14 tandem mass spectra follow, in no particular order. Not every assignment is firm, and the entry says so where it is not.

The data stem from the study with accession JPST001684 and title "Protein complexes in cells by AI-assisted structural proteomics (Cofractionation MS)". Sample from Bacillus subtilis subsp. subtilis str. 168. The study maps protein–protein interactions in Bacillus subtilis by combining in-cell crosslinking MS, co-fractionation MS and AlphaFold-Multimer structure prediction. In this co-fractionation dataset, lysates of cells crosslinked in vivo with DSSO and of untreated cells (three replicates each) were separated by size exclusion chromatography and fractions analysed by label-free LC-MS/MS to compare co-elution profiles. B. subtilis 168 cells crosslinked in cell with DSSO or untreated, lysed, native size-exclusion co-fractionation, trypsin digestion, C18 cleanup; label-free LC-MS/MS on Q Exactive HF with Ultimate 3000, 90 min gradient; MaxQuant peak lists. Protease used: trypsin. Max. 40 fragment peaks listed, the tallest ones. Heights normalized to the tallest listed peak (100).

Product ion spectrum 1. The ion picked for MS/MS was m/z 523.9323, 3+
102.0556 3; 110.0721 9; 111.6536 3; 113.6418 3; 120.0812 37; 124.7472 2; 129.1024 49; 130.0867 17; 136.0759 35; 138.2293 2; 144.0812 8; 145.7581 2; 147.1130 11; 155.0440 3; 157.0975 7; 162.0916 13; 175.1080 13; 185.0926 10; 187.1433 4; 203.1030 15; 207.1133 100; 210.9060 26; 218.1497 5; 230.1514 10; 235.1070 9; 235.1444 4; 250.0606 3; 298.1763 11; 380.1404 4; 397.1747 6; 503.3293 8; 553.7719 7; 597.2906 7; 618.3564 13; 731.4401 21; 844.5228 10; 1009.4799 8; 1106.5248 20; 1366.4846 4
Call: SFTKPPSDLSEYAK
Est. probability: 90%
Peak identities: 102.06 = imm(E); 120.08 = imm(F); 129.10 = y1-18; 130.09 = y1-17; 136.08 = imm(Y); 147.11 = y1; 157.10 = int PS-28; 185.09 = int PS; 207.11 = a2; 218.15 = y2; 230.15 = int TK; 235.11 = b2; 397.17 = int PPSD; 553.77 = y10^2; 597.29 = y5; 1009.48 = y9; 1106.52 = y10

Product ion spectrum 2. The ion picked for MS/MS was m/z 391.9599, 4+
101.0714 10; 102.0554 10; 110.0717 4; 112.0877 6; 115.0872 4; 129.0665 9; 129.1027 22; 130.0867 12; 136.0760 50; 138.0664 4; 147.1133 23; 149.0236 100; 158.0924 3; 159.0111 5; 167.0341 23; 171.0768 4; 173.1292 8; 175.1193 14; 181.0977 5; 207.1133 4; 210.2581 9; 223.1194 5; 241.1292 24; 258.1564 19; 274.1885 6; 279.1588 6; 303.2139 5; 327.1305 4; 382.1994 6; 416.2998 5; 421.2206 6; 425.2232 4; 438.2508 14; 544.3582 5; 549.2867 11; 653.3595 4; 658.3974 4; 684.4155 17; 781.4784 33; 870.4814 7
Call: TRYQEQTNQLRK
Est. probability: 99%
Peak identities: 101.07 = imm(Q); 102.06 = imm(E); 112.09 = imm(R-17); 129.10 = y1-18; 130.09 = y1-17; 136.08 = imm(Y); 147.11 = y1; 241.13 = b2-17; 258.16 = b2; 303.21 = y2; 416.30 = y3; 421.22 = b3; 544.36 = y4; 658.40 = y5; 870.48 = y7-17

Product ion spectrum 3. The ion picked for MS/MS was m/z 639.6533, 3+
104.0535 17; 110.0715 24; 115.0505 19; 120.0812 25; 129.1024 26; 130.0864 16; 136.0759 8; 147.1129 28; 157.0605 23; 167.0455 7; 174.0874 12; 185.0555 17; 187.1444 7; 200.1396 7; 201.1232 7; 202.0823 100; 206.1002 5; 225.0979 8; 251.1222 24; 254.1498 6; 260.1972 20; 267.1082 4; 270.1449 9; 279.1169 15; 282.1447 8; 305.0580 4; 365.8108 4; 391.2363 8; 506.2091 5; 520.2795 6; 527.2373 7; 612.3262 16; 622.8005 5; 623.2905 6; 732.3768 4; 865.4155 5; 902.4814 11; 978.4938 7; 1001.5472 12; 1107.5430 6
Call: SNLGTLSHELMDVEMLK
Est. probability: 99%
Peak identities: 104.05 = imm(M); 110.07 = imm(H); 129.10 = y1-18; 130.09 = y1-17; 147.11 = y1; 174.09 = a2; 185.06 = b2-17; 201.12 = int LS; 202.08 = b2; 225.10 = int SH; 260.20 = y2; 267.11 = int HE; 391.24 = y3; 520.28 = y4; 622.80 = y10^2; 865.42 = y7; 978.49 = y8; 1107.54 = y9

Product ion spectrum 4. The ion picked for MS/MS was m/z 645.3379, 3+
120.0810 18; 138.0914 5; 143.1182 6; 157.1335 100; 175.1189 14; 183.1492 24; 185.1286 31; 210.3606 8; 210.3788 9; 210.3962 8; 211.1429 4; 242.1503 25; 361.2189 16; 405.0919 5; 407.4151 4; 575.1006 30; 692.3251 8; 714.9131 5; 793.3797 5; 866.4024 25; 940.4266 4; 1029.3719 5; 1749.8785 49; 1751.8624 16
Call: AIGLSDRPALFTSEDVSR
Est. probability: 90%
Peak identities: 120.08 = imm(F); 157.13 = a2; 175.12 = y1; 185.13 = b2; 242.15 = b3; 361.22 = y3; 692.33 = y6; 940.43 = y8; 1749.88 = y16

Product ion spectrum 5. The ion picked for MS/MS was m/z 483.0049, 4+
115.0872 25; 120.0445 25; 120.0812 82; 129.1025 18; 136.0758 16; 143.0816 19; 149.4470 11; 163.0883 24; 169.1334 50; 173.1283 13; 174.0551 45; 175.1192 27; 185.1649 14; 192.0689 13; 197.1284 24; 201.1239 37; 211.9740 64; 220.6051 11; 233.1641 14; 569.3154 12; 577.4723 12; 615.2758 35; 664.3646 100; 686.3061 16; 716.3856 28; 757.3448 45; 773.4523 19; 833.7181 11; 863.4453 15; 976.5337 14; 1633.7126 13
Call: AAVRDEDPVLFFEHKR
Est. probability: 90%
Peak identities: 115.09 = a2; 120.08 = imm(F); 143.08 = b2; 175.12 = y1; 569.32 = y4; 716.39 = y5; 757.34 = b7; 863.45 = y6; 976.53 = y7

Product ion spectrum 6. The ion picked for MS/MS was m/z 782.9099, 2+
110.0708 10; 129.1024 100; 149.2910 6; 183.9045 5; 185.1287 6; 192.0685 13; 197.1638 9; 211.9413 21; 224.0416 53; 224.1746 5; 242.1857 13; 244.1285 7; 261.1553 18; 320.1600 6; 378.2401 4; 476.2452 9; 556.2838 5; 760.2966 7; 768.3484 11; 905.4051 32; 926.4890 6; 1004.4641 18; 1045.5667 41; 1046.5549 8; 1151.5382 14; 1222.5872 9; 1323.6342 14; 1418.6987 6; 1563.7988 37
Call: KLTAFVHEYSQNK
Est. probability: 99%
Peak identities: 110.07 = imm(H); 129.10 = y1-18; 224.17 = b2-18; 242.19 = b2; 244.13 = y2-17; 261.16 = y2; 320.16 = int TAF; 476.25 = y4; 768.35 = y6; 905.41 = y7; 1004.46 = y8; 1151.54 = y9; 1222.59 = y10; 1323.63 = y11; 1418.70 = b12

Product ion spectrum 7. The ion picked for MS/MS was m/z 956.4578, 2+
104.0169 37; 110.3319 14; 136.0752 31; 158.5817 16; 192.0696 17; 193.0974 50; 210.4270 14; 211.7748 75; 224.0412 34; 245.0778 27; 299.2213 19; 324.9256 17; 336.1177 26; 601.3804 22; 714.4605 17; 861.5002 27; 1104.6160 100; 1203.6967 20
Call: GYDEDEVNEFLAQVRK
Est. probability: 90%
Peak identities: 136.08 = imm(Y); 193.10 = a2; 245.08 = int DE; 336.12 = b3; 601.38 = y5; 714.46 = y6; 1104.62 = y9; 1203.70 = y10

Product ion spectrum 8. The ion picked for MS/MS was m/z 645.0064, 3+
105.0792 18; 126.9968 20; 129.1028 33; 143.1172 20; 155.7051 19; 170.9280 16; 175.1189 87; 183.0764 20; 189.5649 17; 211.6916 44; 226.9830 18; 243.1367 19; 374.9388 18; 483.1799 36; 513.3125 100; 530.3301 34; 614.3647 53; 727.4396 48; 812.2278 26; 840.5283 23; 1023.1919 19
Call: [Gln->pyro-Glu]-QADQGPVEGEVILTPIQR
Est. probability: 90%
Peak identities: 175.12 = y1; 183.08 = b2; 483.18 = b5; 513.31 = y4; 614.36 = y5; 727.44 = y6; 840.53 = y7

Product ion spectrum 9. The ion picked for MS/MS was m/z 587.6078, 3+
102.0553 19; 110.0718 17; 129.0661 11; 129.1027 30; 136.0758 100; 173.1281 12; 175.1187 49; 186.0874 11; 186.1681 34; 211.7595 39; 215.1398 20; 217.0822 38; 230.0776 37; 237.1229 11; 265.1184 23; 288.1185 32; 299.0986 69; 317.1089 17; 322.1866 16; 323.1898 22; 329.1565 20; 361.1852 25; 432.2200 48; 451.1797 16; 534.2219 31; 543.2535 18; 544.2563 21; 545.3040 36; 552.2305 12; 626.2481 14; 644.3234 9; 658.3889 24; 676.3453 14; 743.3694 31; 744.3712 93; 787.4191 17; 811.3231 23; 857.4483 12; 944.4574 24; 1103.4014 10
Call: HTEEEGQYELIAGER
Est. probability: 99%
Peak identities: 102.06 = imm(E); 110.07 = imm(H); 136.08 = imm(Y); 175.12 = y1; 361.19 = y3; 432.22 = y4; 545.30 = y5; 626.25 = b5; 658.39 = y6; 811.32 = b7

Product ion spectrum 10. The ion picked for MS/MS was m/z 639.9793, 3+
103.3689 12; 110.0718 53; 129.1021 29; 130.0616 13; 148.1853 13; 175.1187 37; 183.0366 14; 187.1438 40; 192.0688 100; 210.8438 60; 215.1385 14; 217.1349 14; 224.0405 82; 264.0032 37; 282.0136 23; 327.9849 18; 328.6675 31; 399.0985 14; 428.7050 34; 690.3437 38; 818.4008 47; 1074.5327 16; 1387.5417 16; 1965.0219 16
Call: RGFGTHAEMLQGETLDR
Est. probability: 90%
Peak identities: 110.07 = imm(H); 175.12 = y1; 328.67 = b6^2; 428.71 = b8^2; 690.34 = y6; 818.40 = y7

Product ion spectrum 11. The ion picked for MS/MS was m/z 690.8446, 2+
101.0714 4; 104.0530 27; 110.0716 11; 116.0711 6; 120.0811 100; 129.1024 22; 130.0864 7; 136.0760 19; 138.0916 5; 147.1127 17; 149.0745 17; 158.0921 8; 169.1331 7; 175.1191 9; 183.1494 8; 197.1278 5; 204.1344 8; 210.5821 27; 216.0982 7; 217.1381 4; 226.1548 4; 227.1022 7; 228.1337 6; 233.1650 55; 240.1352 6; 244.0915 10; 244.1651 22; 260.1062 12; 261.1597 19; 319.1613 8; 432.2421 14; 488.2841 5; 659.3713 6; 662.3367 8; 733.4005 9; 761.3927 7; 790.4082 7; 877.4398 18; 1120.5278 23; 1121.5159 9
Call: FLNESMVQLGDK
Est. probability: 99%
Peak identities: 101.07 = imm(Q); 104.05 = imm(M); 120.08 = imm(F); 129.10 = y1-18; 130.09 = y1-17; 147.11 = y1; 216.10 = int NE-28; 228.13 = int LN; 233.17 = a2; 244.09 = int NE; 261.16 = b2; 319.16 = y3; 432.24 = y4; 659.37 = y6; 790.41 = y7; 877.44 = y8; 1120.53 = y10

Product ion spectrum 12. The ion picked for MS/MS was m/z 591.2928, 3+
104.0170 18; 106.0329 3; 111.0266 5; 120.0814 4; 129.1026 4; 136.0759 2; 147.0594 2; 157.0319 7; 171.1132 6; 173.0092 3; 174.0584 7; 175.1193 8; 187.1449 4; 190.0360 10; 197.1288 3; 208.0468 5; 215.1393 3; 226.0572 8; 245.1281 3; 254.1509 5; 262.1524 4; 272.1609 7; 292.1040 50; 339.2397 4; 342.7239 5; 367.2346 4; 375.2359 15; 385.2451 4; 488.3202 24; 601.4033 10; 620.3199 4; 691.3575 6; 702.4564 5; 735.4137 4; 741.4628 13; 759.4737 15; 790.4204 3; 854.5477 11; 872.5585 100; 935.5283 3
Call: IMHM[+15.9949]PDLQVAATC[+71.0371]VR
Est. probability: 70%
Not ruled out: IM[+15.9949]HMPDLQVAATC[+71.0371]VR, 20%
Peak identities, taking the likeliest candidate: 175.12 = y1; 620.32 = y5; 691.36 = y6; 790.42 = y7

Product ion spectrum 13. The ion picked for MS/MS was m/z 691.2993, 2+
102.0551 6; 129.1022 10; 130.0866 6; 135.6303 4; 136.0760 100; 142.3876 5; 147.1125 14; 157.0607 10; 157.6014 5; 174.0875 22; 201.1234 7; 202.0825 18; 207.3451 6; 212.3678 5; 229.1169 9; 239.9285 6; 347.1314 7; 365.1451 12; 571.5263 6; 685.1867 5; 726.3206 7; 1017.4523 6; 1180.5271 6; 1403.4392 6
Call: NSYYQDTDFTK
Est. probability: 90%
Peak identities: 129.10 = y1-18; 130.09 = y1-17; 136.08 = imm(Y); 147.11 = y1; 174.09 = a2; 202.08 = b2; 347.13 = b3-18; 365.15 = b3; 1017.45 = y8; 1180.53 = y9

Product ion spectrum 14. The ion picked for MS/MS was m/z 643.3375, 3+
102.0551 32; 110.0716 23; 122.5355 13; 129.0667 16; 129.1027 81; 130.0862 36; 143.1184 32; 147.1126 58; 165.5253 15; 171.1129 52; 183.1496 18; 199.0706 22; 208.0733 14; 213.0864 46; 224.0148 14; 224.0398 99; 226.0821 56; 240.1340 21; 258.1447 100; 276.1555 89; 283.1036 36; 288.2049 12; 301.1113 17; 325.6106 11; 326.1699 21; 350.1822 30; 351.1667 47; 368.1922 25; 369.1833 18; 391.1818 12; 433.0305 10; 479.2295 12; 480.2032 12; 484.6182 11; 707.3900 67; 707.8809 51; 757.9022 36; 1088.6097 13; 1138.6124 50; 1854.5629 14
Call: ENGLTPDIIDRLSLDEK
Est. probability: 90%
Peak identities: 102.06 = a1; 129.10 = y1-18; 130.09 = y1-17; 143.12 = int GL-28; 147.11 = y1; 171.11 = int GL; 213.09 = int PD; 226.08 = b2-18; 258.14 = y2-18; 276.16 = y2; 283.10 = b3-18; 301.11 = b3; 326.17 = int PDI; 391.18 = y3; 707.39 = y12^2; 757.90 = y13^2; 1088.61 = y9